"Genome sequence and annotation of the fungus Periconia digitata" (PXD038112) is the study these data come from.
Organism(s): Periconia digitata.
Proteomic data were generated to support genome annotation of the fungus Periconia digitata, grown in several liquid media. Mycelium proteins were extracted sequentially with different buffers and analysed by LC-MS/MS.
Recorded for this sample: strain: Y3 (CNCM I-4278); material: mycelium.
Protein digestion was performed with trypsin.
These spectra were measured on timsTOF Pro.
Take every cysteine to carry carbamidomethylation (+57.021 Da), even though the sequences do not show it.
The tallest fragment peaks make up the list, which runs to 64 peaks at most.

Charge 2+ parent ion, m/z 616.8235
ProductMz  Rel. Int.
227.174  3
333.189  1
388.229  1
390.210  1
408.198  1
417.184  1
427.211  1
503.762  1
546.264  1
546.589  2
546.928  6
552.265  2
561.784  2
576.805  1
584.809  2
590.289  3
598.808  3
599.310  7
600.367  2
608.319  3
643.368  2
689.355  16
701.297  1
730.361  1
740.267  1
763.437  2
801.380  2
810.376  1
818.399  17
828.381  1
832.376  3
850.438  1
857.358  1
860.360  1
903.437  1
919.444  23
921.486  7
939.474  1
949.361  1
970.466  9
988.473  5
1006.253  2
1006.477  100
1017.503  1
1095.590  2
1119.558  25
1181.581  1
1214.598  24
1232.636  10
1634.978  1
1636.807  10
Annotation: y2 (333.19); y3 (390.21); y5 (590.29); y6 (689.36); y7 (818.40); y8 (919.44); y9 (1006.48); y10 (1119.56); b2 (227.17); y9-H2O (988.47); parent (1232.64)
Proposed peptide: ILSTEVEAGWK (prob. 99%)
Modified residues: none; Molecular formula: C56H89N13O18; Calculated monoisotopic mass: 1231.6449 Da; Error: -10.1 ppm; Bonds covered: 8 of 10; Source protein: Uricase (PDIGIT_LOCUS13521, A0A9W4UQQ3); Measured neutral mass: 1231.632 Da